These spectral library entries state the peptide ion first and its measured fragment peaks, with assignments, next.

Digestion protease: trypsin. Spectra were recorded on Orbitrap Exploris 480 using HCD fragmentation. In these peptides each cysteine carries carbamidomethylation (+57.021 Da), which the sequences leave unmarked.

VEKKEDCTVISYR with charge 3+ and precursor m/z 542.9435
1. 102.055;14 = immonium E
2. 110.071;33
3. 129.102;100
4. 130.086;21
5. 143.118;8
6. 147.113;36
7. 173.128;16
8. 175.119;11 = y1
9. 201.123;27 = a2
10. 211.119;7
11. 218.150;13
12. 229.118;15 = b2
13. 239.113;29
14. 327.191;7
15. 336.196;6
16. 393.708;25
17. 403.228;12
18. 425.214;33 = y3
19. 444.234;7
20. 456.257;16
21. 458.230;7
22. 481.735;6
23. 482.246;9
24. 495.734;6 = b8^2
25. 500.259;11
26. 516.315;12
27. 517.272;8
28. 522.753;11
29. 525.256;22
30. 531.268;10
31. 534.817;7
32. 535.304;13
33. 538.294;85 = y4
34. 538.608;8
35. 549.265;6
36. 558.270;25
37. 584.353;11
38. 587.352;23
39. 600.813;8
40. 614.812;13
41. 630.358;8
42. 635.809;8 = y10^2
43. 637.367;24 = y5
44. 671.832;18
45. 699.855;21 = y11^2
46. 707.351;15
47. 716.394;19
48. 720.851;8
49. 721.375;9
50. 738.417;10 = y6
51. 755.372;7 = y12-H2O^2
52. 758.413;7
53. 762.344;7
54. 764.375;15 = y12^2
55. 786.409;6
56. 845.444;64
57. 884.374;7
58. 898.444;6 = y7
59. 948.515;6
60. 958.532;24
61. 960.468;8
62. 990.458;7 = b8
63. 1115.529;6
64. 1142.517;6 = y9
ID confidence: 0.99

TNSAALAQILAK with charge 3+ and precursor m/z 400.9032
1. 101.071;13 = immonium Q
2. 120.081;33
3. 126.055;4
4. 129.066;5
5. 129.102;27 = y1-H2O
6. 130.086;11 = y1-NH3
7. 136.075;6
8. 143.117;6
9. 147.113;29 = y1
10. 157.134;6
11. 159.077;6
12. 175.119;26
13. 183.149;34
14. 185.128;6
15. 185.164;4
16. 199.180;7
17. 200.103;10
18. 200.138;4 = y2-H2O
19. 201.123;5 = y2-NH3
20. 211.144;15
21. 214.156;4
22. 216.097;8 = b2
23. 218.150;24 = y2
24. 221.128;4
25. 227.176;8
26. 230.113;5 = int SAA
27. 242.150;4
28. 277.686;6
29. 283.144;4
30. 285.119;6 = b3-H2O
31. 296.178;7
32. 301.193;4
33. 313.187;6 = int LAQ
34. 331.234;19 = y3
35. 332.160;7
36. 338.209;4
37. 344.156;4 = int NSAA
38. 344.705;100
39. 347.229;8
40. 356.155;7 = b4-H2O
41. 374.165;5 = b4
42. 383.210;4
43. 410.166;5
44. 427.188;11 = b5-H2O
45. 428.180;8 = b5-NH3
46. 444.318;22 = y4
47. 445.198;15 = b5
48. 445.309;4
49. 494.297;4
50. 504.275;5
51. 540.279;6 = b6-H2O
52. 541.263;5 = b6-NH3
53. 542.296;4
54. 554.362;4
55. 555.352;15 = y5-NH3
56. 558.284;7 = b6
57. 572.376;15 = y5
58. 573.363;5
59. 591.350;98
60. 626.388;7 = y6-NH3
61. 643.415;22 = y6
62. 652.376;5
63. 688.402;33
64. 756.495;4 = y7
ID confidence: 0.99

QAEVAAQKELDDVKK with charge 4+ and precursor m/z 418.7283
1. 101.071;16 = a1
2. 102.055;20 = immonium E
3. 110.072;6
4. 115.087;10 = int AA-CO
5. 129.102;61 = y1-H2O
6. 130.087;11 = y1-NH3
7. 136.076;11
8. 143.081;14 = int AA
9. 143.118;9
10. 147.113;25 = y1
11. 154.050;11
12. 155.081;44
13. 173.092;8
14. 175.118;7
15. 183.077;18 = b2-NH3
16. 183.113;22
17. 183.149;28
18. 187.641;40 = y3^2
19. 200.103;10 = b2
20. 200.139;14
21. 201.124;10
22. 211.144;22
23. 226.117;7
24. 235.075;6
25. 240.135;7
26. 245.155;12 = y4^2
27. 275.209;15 = y2
28. 282.145;6
29. 311.135;11 = b3-H2O
30. 312.117;11 = b3-NH3
31. 313.192;23
32. 342.860;8
33. 361.719;100
34. 374.278;10 = y3
35. 386.714;6 = y14^4
36. 391.889;10 = y10^3
37. 410.205;27 = b4-H2O
38. 411.196;9
39. 414.227;20 = parent-H2O^4
40. 414.476;24 = parent-NH3^4
41. 415.567;21 = y11^3
42. 481.241;14 = b5-H2O
43. 487.780;15 = y8^2
44. 489.305;12 = y4
45. 513.790;20
46. 542.805;13 = y9-H2O^2
47. 543.299;22 = y9-NH3^2
48. 551.806;9 = y9^2
49. 552.284;8 = b6-H2O
50. 587.327;39 = y10^2
51. 604.329;13 = y5
52. 614.332;7 = y11-NH3^2
53. 622.846;36 = y11^2
54. 625.378;84
55. 638.347;6
56. 640.810;6 = b12-H2O^2
57. 672.381;7 = y12^2
58. 672.887;7 = y12^2 M+1
59. 680.338;7 = b7-H2O
60. 717.413;8 = y6
61. 722.433;6
62. 801.452;6
63. 846.455;12 = y7
64. 974.557;9 = y8
ID confidence: 0.99